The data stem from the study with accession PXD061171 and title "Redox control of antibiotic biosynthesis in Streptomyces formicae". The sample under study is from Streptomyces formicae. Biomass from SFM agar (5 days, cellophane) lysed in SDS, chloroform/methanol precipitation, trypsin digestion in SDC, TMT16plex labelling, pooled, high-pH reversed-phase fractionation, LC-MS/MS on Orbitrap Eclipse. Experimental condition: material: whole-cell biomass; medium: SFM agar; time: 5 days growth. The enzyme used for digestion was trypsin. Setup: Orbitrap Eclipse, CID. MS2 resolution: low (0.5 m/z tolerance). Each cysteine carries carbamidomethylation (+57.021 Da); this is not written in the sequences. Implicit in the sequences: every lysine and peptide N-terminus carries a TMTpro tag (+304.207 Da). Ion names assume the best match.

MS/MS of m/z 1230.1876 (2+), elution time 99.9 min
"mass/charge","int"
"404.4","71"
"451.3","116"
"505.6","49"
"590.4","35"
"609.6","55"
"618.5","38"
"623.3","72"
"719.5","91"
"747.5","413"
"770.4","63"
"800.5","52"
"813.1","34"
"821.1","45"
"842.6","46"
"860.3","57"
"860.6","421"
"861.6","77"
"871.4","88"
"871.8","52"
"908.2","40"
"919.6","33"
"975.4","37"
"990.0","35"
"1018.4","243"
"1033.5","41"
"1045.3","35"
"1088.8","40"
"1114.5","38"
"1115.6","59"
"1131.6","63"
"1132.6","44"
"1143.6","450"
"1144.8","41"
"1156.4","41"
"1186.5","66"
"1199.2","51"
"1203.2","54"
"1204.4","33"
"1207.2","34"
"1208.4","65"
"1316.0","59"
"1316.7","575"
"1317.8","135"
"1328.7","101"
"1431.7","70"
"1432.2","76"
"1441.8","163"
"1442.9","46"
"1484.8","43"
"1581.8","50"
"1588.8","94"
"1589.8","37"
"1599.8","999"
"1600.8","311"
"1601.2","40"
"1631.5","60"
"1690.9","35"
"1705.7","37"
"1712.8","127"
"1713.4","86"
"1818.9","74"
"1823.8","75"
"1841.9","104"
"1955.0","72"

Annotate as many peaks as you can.
451.3	y1
623.3	y3
770.4	y4
871.4	y5
1018.4	y6
1131.6	y7
1316.7	y9
1431.7	y10
1599.8	y12
800.5	y12 2+
1712.8	y13
1841.9	y14
1955.0	y15
747.5	b4
860.6	b5
1143.6	b8
1328.7	b10
1441.8	b11
1588.8	b12
1114.5	y7-NH3
1484.8	y11-H2O
1581.8	y12-H2O
1818.9	b14-H2O
590.4	a3
719.5	a4
1115.6	a8
861.6	b5 M+1
1132.6	y7 M+1
1317.8	y9 M+1
1442.9	b11 M+1
1589.8	b12 M+1
1600.8	y12 M+1

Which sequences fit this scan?
VTLELPADGQLFTFGDK
Match confidence: firm

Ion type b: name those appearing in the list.
b4, b5, b8, b10, b11 and b12.

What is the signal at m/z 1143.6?
m/z 1143.6 is identified as b8, representing the first 8 residues (VTLELPAD), charge 1+.